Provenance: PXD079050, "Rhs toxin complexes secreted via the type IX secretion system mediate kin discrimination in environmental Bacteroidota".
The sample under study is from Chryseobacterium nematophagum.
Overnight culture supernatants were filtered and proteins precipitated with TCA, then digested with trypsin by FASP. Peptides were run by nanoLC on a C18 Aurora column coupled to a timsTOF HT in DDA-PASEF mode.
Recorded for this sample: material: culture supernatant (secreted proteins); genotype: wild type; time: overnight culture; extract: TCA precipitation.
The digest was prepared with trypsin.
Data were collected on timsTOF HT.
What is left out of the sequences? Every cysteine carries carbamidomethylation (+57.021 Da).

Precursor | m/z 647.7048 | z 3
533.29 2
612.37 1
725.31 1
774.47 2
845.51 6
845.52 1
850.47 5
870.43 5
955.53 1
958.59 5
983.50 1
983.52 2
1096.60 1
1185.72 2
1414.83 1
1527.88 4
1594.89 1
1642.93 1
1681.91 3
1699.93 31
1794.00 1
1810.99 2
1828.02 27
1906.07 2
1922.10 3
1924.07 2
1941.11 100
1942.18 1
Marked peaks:
- 533.29: y5
- 774.47: y7
- 845.51: y8
- 958.59: y9
- 1185.72: y11
- 1527.88: y14
- 1699.93: y16
- 850.47: y16²⁺
- 1828.02: y17
- 870.43: b8
- 983.52: b9
- 1096.60: b10
- 1681.91: y16-H2O
- 1810.99: y17-NH3
- 1941.11: parent
Peptide call: IKGDNIDNILAKIEAVSK [secure]
Calculated monoisotopic mass: 1940.0942 Da
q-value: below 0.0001
Protein match: DUF4403 family protein (D1632_02545, A0A3M7LI18)
Residues: 109-126
Species: Chryseobacterium nematophagum
Neutral mass: 1940.093 Da
Order taken from the database: G3-D4, N5-D7, K12-I13, E14-K18